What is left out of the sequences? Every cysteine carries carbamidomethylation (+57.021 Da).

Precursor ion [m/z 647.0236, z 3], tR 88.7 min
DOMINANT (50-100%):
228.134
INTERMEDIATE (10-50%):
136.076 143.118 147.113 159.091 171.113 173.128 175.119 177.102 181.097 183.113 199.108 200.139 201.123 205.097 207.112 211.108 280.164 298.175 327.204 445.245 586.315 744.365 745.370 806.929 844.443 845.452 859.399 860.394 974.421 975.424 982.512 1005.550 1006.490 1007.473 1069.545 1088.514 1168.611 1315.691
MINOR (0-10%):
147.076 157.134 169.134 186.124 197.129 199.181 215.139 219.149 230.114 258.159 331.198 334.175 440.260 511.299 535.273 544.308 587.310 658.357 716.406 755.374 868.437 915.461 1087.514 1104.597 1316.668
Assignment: INVPTVFVSGGPM(ox)LAGHVK
Estimated probability: 99%
Monoisotopic mass: 1938.0397 Da
Cleavages seen: 8 of 18
Measured neutral mass: 1938.049 Da
Explained peaks: [(147.113, "y1 +K"), (440.260, "y4 +GHV"), (511.299, "y5 +A"), (982.512, "y10"), (1069.545, "y11 +S"), (535.273, "y11^2+"), (1168.611, "y12 +V"), (806.929, "y16^2+"), (228.134, "b2 +IN"), (327.204, "b3 +V"), (1005.550, "y11-CH4SO"), (211.108, "b2-NH3"), (200.139, "a2"), (280.164, "internal-VPT-H2O"), (298.175, "internal-VPT"), (334.175, "internal-FVS"), (445.245, "internal-PTVF")]

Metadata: Peptides were produced with trypsin as the protease.